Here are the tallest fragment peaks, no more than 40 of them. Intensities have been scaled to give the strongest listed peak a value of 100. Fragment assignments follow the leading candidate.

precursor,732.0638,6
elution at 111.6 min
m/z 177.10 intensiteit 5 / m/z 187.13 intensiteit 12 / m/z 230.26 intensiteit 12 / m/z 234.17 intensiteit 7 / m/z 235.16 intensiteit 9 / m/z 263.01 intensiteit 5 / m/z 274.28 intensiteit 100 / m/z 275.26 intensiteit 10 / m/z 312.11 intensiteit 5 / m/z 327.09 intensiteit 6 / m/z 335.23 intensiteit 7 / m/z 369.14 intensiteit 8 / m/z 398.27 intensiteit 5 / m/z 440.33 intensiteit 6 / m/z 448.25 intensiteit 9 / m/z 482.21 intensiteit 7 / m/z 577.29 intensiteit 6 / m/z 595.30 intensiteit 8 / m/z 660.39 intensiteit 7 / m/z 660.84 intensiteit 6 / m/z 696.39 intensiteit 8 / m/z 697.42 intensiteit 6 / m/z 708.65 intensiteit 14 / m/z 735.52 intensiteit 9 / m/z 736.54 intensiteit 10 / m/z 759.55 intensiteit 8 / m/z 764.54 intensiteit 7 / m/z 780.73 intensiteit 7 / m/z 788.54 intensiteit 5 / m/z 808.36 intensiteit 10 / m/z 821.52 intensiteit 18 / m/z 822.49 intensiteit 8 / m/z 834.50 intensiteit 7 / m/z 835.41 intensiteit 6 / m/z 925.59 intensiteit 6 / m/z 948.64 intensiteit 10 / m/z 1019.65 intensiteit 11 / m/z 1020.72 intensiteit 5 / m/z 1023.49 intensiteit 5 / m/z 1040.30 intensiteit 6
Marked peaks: 234.17: y2 +SK; 335.23: y3 +T; 448.25: y4 +L; 274.28: y5^2 +V; 735.52: y7 +ST; 834.50: y8 +V; 948.64: y9 +N; 1019.65: y10 +A; 595.30: b5; 821.52: b7 +LL; 808.36: b14^2; 577.29: b5-18; 822.49: b7 13C; 1020.72: y10 13C
Best match: [+57.0215]-LLSHSLLVTLAC[+57.0215]HLPNDFTPAVHASLDKFLANVSTVLTSK [very weak]; else LLSH[+57.0215]SLLVTLAC[+57.0215]HLPNDFTPAVHASLDKFLANVSTVLTSK [very weak]
Too few site-determining ions to place the modification firmly.
Measured neutral mass: 4386.339 Da

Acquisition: Proteins were proteolysed with trypsin. For these spectra the fragmentation method was HCD. MS2 resolution: low (0.5 m/z tolerance).